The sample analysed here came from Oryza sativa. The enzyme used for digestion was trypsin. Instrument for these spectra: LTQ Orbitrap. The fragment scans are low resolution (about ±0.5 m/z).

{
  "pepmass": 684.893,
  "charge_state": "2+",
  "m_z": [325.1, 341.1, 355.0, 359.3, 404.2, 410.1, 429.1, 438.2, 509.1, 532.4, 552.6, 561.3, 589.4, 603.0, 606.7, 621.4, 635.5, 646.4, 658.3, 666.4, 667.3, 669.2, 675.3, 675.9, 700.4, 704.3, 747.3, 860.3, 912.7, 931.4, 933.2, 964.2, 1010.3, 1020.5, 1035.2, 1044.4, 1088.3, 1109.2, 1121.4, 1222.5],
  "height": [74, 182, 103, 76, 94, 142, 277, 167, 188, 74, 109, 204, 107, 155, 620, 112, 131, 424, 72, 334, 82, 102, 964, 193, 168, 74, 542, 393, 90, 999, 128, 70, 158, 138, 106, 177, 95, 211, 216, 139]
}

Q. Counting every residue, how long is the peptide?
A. 14 residues.

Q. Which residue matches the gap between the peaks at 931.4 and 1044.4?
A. Observed 113.0, residue mass 113.1, matched to leucine or isoleucine (L/I).

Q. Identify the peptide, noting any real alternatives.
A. VGPALAC(cam)GNAVVLK (confidence 99%)

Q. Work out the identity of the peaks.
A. [(325.1, "b4"), (341.1, "y3-H2O"), (410.1, "a5"), (438.2, "b5"), (509.1, "b6"), (606.7, "y12++"), (635.5, "y13++"), (669.2, "b7"), (675.9, "precursor-H2O++"), (700.4, "y7"), (860.3, "y8"), (931.4, "y9"), (1010.3, "b11"), (1044.4, "y10"), (1222.5, "b13")]

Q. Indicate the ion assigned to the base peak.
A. You are looking at y9 at m/z 931.4, which corresponds to the last 9 residues (ACGNAVVLK), charge 1+.